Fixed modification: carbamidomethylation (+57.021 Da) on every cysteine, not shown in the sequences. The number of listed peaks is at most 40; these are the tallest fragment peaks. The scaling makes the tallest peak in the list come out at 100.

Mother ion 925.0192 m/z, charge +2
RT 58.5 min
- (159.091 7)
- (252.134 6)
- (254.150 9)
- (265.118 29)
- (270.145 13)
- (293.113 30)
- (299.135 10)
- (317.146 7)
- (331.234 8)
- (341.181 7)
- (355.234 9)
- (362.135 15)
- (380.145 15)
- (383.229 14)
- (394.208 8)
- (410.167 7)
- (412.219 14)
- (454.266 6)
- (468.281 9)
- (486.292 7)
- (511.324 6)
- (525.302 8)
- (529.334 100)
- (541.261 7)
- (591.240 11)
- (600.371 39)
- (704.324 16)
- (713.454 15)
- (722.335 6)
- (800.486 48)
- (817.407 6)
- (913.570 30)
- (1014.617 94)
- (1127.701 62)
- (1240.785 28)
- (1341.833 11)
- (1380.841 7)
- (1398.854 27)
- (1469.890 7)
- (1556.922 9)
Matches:
* YESAGTLITLSLAPTAIK (0.99)
Elemental formula: C84H141N19O27
Error: -0.3 ppm
Bond coverage: 13 of 17
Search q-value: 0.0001
Measured neutral mass: 1848.024 Da
Assigned peaks: 252.134 internal APT-H2O; 265.118 a2; 270.145 internal APT; 293.113 b2; 317.146 internal SAGT; 331.234 y3; 341.181 internal APTA; 362.135 b3-H2O; 380.145 b3; 383.229 internal LAPT; 511.324 y5-H2O; 529.334 y5; 591.240 b6-H2O; 600.371 y6; 704.324 b7-H2O; 713.454 y7; 722.335 b7; 800.486 y8; 817.407 b8-H2O; 913.570 y9; 1014.617 y10; 1127.701 y11; 1240.785 y12; 1341.833 y13; 1380.841 y14-H2O; 1398.854 y14; 1469.890 y15; 1556.922 y16

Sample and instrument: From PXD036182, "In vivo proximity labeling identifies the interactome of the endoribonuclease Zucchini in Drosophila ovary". Sample species: Drosophila melanogaster. Sample conditions: material: ovary; genotype: transgenic Zucchini-TurboID; treatment: bait: Zucchini-TurboID; extract: streptavidin-enriched biotinylated peptides. Protease used: trypsin. Setup: Orbitrap Eclipse, HCD.